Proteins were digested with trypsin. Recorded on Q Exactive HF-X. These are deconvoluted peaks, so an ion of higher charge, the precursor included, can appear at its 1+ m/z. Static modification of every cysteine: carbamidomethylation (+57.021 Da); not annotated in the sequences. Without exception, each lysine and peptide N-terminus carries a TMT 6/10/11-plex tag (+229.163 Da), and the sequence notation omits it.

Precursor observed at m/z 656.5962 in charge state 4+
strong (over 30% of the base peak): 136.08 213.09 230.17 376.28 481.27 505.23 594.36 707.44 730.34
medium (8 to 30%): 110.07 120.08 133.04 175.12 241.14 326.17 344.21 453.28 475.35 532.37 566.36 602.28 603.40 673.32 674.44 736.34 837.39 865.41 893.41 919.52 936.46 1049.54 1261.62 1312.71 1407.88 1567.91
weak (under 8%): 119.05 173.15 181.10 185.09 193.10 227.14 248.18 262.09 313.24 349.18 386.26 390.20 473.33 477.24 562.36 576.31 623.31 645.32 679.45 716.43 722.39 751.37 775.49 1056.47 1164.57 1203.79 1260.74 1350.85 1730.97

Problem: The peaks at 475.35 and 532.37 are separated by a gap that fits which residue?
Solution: The residue matching the gap of 57.02 is glycine (G), residue mass 57.02.

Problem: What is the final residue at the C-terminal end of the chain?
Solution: Residue: lysine (K).

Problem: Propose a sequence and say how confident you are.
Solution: CDPAGYYCGFKATAAGVK [secure]

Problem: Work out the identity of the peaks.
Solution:
120.08: imm(F)
133.04: imm(C(cam))
136.08: imm(Y)
185.09: int DP-CO
213.09: int DP
230.17: cleaved tag
376.28: y1+
390.20: b1+
475.35: y2+
505.23: b2+
532.37: y3+
562.36: int GFK
602.28: b3+
603.40: y4+
645.32: a4+
673.32: b4+
674.44: y5+
722.39: int CGFK
730.34: b5+
775.49: y6+
865.41: a6+
893.41: b6+
1056.47: b7+
1203.79: y8+
1350.85: y9+
1407.88: y10+
1567.91: y11+
1730.97: y12+

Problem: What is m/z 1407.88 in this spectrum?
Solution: The signal at m/z 1407.88 is annotated y10+: the last 10 residues (GFKATAAGVK), charge 1+.

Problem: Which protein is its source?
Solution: Proteasome subunit alpha type-6 (PSMA6, P60900), residues 154 to 171.

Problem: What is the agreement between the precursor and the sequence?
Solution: Error +0.5 ppm vs. calculated m/z 656.5959.